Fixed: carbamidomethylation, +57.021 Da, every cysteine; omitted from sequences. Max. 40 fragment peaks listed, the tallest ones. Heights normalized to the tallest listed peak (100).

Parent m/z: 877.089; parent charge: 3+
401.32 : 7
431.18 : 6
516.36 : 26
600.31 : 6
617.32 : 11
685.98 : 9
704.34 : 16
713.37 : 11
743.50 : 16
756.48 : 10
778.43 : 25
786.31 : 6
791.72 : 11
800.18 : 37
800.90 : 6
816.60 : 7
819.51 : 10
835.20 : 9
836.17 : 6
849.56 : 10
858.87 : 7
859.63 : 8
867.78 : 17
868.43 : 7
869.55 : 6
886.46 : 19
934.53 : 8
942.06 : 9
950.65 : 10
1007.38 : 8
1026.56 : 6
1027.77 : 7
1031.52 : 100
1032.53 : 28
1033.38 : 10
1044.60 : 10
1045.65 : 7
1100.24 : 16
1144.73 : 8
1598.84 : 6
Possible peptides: {"MNNAWIRPGGTATDLPDN(deam)GMDLLR": "98%"}
Mods: deamidation on N18
Chemical formula: C111H177N33O37S2
Theoretical neutral mass: 2628.2425 Da
Intensity explained: 66%
Bond coverage: 12 of 23
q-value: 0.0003
Taxon: Cutibacterium granulosum
Fragment assignments: y3 at 401.32 | b4 at 431.18 | y4 at 516.36 | b5 at 617.32 | b13++ at 685.98 | y6 at 704.34 | b6-NH3 at 713.37 | b14++ at 743.50 | b15++ at 800.18 | y7 at 819.51 | b7-H2O at 868.43 | b7 at 886.46 | y8 at 934.53 | y18++ at 950.65 | y19++ at 1007.38 | y9 at 1031.52 | y9 isotope at 1032.53 | y20++ at 1100.24 | y10 at 1144.73 | b15 at 1598.84

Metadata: The material is from Cutibacterium granulosum DSM 20700. Protease used: trypsin. For these measurements the instrument was Orbitrap Fusion Lumos and fragmentation was done by CID. The fragment scans are low resolution (about ±0.5 m/z).